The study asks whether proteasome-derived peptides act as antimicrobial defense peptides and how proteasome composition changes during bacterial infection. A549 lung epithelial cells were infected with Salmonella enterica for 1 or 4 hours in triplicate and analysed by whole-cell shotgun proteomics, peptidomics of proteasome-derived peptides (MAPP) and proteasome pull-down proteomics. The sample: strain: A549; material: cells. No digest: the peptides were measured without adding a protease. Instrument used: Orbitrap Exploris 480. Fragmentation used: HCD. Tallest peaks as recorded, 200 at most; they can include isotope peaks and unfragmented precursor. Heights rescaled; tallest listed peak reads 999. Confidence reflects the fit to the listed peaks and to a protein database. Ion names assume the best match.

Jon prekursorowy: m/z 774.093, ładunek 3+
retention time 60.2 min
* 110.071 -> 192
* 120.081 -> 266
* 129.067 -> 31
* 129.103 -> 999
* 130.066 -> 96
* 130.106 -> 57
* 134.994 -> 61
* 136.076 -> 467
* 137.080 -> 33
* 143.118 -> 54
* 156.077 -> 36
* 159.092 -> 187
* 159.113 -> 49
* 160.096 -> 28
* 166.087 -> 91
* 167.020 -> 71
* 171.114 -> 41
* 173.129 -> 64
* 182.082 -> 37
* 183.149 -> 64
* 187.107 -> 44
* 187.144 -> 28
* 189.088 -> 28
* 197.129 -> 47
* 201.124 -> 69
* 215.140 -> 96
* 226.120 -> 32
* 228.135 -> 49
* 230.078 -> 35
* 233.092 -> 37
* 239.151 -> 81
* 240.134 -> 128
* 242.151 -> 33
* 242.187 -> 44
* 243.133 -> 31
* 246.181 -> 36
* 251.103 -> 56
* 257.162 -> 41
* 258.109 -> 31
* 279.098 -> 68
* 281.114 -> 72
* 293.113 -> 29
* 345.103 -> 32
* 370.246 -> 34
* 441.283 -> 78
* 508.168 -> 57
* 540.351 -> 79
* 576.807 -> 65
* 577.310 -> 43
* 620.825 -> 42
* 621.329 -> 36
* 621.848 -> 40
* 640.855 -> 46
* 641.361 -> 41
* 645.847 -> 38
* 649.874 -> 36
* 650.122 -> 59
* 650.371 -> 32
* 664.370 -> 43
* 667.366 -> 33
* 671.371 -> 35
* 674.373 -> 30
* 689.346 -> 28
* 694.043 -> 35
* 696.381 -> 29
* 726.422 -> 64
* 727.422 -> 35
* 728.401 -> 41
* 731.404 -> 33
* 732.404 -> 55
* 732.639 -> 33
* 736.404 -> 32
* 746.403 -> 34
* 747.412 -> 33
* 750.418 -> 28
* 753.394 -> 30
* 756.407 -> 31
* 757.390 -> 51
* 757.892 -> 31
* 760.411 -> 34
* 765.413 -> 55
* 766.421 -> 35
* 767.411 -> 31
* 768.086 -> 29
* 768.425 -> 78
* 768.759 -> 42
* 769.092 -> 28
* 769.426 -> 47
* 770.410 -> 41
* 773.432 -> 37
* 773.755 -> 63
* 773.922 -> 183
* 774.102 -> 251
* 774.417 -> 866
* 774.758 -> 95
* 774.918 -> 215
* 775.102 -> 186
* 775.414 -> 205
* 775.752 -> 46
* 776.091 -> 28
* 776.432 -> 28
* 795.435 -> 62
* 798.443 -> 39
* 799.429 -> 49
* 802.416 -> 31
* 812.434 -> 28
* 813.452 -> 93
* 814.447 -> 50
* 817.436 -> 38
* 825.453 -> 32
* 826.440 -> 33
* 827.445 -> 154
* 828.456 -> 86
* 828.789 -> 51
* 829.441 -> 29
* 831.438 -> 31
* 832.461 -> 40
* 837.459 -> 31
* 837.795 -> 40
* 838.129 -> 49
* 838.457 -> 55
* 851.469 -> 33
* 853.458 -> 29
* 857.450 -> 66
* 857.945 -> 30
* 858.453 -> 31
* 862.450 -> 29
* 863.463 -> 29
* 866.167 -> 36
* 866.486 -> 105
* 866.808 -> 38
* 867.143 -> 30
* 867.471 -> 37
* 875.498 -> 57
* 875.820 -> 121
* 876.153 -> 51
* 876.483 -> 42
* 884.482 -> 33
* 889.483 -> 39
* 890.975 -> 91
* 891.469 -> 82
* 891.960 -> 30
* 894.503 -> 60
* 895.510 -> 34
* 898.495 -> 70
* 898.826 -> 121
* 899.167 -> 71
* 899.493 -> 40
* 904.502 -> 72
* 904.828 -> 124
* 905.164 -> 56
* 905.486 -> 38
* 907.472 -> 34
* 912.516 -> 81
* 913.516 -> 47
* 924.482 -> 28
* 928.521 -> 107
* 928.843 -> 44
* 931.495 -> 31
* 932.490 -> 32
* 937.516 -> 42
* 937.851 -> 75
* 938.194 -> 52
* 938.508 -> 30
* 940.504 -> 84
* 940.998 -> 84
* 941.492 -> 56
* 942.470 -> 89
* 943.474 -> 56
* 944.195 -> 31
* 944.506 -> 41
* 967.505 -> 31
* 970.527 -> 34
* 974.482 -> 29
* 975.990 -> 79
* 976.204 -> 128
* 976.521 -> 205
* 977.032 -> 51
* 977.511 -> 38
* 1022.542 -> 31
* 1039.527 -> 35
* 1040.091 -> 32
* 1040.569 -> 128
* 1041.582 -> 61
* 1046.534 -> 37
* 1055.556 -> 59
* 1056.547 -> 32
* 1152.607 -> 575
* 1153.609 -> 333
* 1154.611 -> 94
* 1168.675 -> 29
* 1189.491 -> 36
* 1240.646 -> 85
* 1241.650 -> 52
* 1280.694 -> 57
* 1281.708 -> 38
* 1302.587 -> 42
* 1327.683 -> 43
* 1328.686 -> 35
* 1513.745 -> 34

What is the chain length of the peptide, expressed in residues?
21 amino acid residues.

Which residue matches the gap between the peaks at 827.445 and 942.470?
It works out to 115.025, which fits aspartate (D) (residue mass 115.027).

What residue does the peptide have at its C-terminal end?
That is leucine or isoleucine (L/I).

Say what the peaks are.
y5 664.370; y6 827.445; y7 942.470; y8 1055.556; y9 1152.607; y9++ 576.807; y10 1280.694; y10++ 640.855; y14++ 862.450; y15++ 890.975; y16++ 940.504; y19+++ 731.404; y20+++ 750.418; b2 129.067; b3 242.151; b4 370.246; b5 441.283; b6 540.351; b8 726.422; b9 813.452; b10 912.516; b11 1040.569; b12 1168.675; y2-H2O 228.135; y14-H2O++ 853.458; y16-H2O++ 931.495; y17-NH3++ 967.505; b9-H2O 795.435; b10-H2O 894.503; precursor-H2O+++ 768.086; precursor-NH3+++ 768.425; Y immonium 136.076; Y immonium isotope 137.080; y9++ isotope 577.310; y10++ isotope 641.361; b8 isotope 727.422; precursor-NH3+++ isotope 768.759; precursor-NH3+++ 2nd isotope 769.092; precursor-NH3+++ 3rd isotope 769.426; y15++ isotope 891.469; b10-H2O isotope 895.510; b10 isotope 913.516; y16++ isotope 940.998; y16++ 2nd isotope 941.492; y7 isotope 943.474; y9 isotope 1153.609; y9 2nd isotope 1154.611; y10 isotope 1281.708

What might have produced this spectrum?
AGLKAVGESVQKPLDYYRVNL
Conf.: high, 95%
Not ruled out: none
Probable second peptide in the scan: YDNDVTVWSPQGRIHQIEY (3+), giving y1 182.082; b2 279.098; b4 508.168; y6 802.416; y10 1240.646; y11 1327.683